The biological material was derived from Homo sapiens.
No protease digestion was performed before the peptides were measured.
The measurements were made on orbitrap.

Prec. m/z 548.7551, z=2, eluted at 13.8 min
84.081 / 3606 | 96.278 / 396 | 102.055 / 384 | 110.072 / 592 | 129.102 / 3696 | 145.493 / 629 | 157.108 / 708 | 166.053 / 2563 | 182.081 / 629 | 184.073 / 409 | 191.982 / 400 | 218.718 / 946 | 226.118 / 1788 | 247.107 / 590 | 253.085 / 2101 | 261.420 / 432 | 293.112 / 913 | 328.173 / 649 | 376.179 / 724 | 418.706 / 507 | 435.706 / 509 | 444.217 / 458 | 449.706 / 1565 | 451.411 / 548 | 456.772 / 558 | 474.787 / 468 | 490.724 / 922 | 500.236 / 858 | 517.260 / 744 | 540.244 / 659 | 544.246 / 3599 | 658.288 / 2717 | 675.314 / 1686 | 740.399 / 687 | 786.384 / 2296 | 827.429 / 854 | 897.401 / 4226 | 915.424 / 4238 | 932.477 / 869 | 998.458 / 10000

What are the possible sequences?
RGNTDNKEY, probability 99%

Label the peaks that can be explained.
84.081 imm(K-NH3); 102.055 imm(E); 182.081 y1+; 293.112 y2-H2O+; 328.173 b3+; 449.706 b8-NH3++; 540.244 precursor-NH3++; 544.246 b5+; 658.288 b6+; 786.384 b7+; 915.424 b8+

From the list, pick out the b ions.
b3, b5, b6, b7 and b8.

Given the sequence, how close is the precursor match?
Calculated m/z: 548.7545; error: +1.0 ppm.

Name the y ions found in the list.
y1.